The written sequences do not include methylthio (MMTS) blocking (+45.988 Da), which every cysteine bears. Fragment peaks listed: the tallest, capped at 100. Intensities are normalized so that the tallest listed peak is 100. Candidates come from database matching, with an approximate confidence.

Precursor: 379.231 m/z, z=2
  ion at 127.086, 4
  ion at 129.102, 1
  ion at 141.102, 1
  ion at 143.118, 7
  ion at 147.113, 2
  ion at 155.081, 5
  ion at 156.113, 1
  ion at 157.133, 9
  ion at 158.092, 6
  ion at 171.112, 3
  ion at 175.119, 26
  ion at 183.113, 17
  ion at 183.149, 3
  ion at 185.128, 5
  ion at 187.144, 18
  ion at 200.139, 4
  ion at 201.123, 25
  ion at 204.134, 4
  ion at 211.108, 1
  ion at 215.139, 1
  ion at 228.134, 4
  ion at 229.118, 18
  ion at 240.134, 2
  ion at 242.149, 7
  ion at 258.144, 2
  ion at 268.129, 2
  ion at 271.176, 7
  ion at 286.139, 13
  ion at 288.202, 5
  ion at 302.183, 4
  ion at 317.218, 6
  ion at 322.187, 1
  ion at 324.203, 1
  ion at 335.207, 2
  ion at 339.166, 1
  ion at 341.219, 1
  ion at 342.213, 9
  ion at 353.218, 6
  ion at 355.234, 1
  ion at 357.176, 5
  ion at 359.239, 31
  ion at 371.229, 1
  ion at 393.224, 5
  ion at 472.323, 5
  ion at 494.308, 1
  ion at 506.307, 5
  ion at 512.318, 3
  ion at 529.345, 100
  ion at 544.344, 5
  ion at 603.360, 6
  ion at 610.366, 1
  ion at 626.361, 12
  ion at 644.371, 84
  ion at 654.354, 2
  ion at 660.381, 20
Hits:
1) LDGALIR (prob. 30%)
2) LDGALLR (prob. 30%)
3) IDGALIR (prob. 30%)
4) LDVAALR (prob. 15%)
Measured neutral mass: 756.447 Da
Interpreted peaks for the first candidate: 529.35 = y5+; 644.37 = y6+; 175.12 = y1+; 201.12 = a2+; 229.12 = b2+; 286.14 = b3+; 626.36 = y6-H2O+; 157.13 = int(AL-CO); 242.15 = int(GAL); 271.18 = y2-NH3+; 158.09 = y1-NH3+; 185.13 = int(AL); 472.32 = y4+; 357.18 = b4+; 288.20 = y2+; 512.32 = y5-NH3+; 268.13 = b3-H2O+; 258.14 = a3+; 339.17 = b4-H2O+; 355.23 = int(GALI); 211.11 = b2-H2O+

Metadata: The specimen is from Marchantia polymorpha. Proteolysis: trypsin. Mass spectrometer: Orbitrap Exploris 480. Fragmentation method: HCD.